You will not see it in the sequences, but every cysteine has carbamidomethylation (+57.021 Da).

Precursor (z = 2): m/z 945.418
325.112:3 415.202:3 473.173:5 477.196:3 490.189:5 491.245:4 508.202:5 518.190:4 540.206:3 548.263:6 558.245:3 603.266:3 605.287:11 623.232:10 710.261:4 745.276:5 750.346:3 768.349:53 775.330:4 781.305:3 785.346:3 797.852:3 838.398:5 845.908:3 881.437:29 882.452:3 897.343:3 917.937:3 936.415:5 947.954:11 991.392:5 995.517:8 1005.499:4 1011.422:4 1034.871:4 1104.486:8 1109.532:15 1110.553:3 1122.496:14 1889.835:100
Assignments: [(490.189, "b5-18"), (491.245, "y4"), (508.202, "b5"), (548.263, "y5"), (605.287, "y6"), (623.232, "b6"), (710.261, "b7"), (750.346, "y7-18"), (768.349, "y7"), (781.305, "b8"), (881.437, "y8"), (936.415, "parent-18(2+)"), (991.392, "b10-18"), (1104.486, "b11-18"), (1109.532, "y10"), (1122.496, "b11"), (1889.835, "parent")]
Peptide: SEGSFDSADLIYGGDTQK
Confidence: probable, 90%
PTMs: none
Calculated mass: 1888.8327 Da
Matched intensity: 76%
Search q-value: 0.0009
From protein: RagB/SusD domain protein (Fjoh_0404, A5FMX2)
Protein positions: 192-209
Organism: Flavobacterium johnsoniae
Residues whose order the peaks leave open: S1-F5, D9-L10, D15-K18

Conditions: The sample material stems from Flavobacterium johnsoniae. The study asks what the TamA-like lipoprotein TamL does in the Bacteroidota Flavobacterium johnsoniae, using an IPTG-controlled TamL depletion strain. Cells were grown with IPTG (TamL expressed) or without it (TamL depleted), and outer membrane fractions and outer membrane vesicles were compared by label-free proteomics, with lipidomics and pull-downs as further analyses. Recorded for this sample: medium: CYE medium. Digest: trypsin. The mass spectrometer was timsTOF Pro.